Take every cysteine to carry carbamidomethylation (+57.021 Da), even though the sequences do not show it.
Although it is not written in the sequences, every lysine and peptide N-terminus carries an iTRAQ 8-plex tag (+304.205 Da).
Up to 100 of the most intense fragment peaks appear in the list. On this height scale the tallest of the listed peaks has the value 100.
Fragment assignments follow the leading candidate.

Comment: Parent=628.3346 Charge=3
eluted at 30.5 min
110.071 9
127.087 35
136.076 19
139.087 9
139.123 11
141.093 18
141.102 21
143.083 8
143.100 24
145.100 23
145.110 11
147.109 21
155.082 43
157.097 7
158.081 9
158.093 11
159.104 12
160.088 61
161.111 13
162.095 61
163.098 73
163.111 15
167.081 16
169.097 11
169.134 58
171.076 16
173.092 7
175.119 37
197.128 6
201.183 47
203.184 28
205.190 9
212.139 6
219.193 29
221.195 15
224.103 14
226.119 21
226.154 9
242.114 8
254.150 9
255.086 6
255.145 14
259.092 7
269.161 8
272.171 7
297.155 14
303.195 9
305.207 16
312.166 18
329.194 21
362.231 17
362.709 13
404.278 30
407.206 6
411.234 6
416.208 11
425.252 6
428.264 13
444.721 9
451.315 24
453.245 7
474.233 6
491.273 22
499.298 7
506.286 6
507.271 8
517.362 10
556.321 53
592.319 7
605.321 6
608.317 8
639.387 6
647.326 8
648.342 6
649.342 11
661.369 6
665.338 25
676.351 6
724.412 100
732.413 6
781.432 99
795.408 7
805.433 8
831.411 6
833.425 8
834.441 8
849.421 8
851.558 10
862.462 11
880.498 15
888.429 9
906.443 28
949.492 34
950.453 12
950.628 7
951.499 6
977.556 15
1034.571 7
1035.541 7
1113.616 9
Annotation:
158.093	y1-NH3+
175.119	y1+
224.103	SGP-H2O internal
226.119	GPA internal
242.114	SGP internal
254.150	GPV internal
255.145	y2-NH3+
272.171	y2+
297.155	PAGA internal
312.166	y3-NH3+
329.194	y3+
362.231	b1+
362.709	y8++
411.234	y4-NH3+
428.264	y4+
453.245	PAGAVG internal
491.273	b2+
499.298	y5+
556.321	y6+
592.319	b3+
649.342	b4+
724.412	y8+
781.432	y9+
831.411	b6-H2O+
849.421	b6+
880.498	y10+
888.429	b7-H2O+
906.443	b7+
977.556	y11+
1034.571	y12+
Assignment: GETGP[Oxidation]SGPVGPAGAVGPR, probability 0.25

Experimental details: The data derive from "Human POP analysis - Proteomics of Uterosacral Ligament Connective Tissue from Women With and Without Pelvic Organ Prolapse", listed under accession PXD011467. This one is from Homo sapiens. The enzyme used for digestion was trypsin. Spectrometer: Q Exactive.